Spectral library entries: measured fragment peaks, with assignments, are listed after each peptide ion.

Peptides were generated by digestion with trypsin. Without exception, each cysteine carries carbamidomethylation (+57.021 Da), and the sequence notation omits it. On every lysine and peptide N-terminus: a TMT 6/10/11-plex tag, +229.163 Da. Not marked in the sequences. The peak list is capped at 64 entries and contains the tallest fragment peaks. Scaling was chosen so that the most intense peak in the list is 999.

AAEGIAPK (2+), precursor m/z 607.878
110.0713 202
136.0756 78
155.0812 21
157.1329 20
173.1498 22
175.1562 45
178.0528 65
181.0972 20
186.1526 25
188.1592 75
210.0247 30
230.1697 831 tag ion
244.0922 30
248.1801 648
258.1075 30 int. AEG
273.2117 176 a1
301.1867 20
301.2065 282 b1
303.2226 52
315.2020 37
316.2044 63
317.2029 29
319.2086 30
343.1964 22
344.2485 72 a2
345.1964 69
372.2432 180 b2
376.2749 257 y1
386.2603 20
444.7241 31
456.2380 31
473.2926 72 a3
473.3271 999 y2
501.2856 204 b3
513.2528 26
526.3539 19 y3-18
530.2747 22
531.5901 24
540.7880 82
544.3640 294 y3
558.3070 413 b4
558.3555 23
587.2943 58
592.3120 54
598.8709 30 precursor-18(2+)
643.3961 209 a5
657.4451 25 y4
660.8393 56
671.3914 397 b5
674.8373 43
714.4750 121 y5
722.3647 39
742.4272 376 b6
750.3596 32
796.3762 20
825.4967 22 y6-18
833.3951 65
843.5120 56 y6
914.5433 56 y7
985.5829 43
1040.6118 19
1056.6198 60
1057.6256 174
1060.6294 57
How sure: near certain, 99%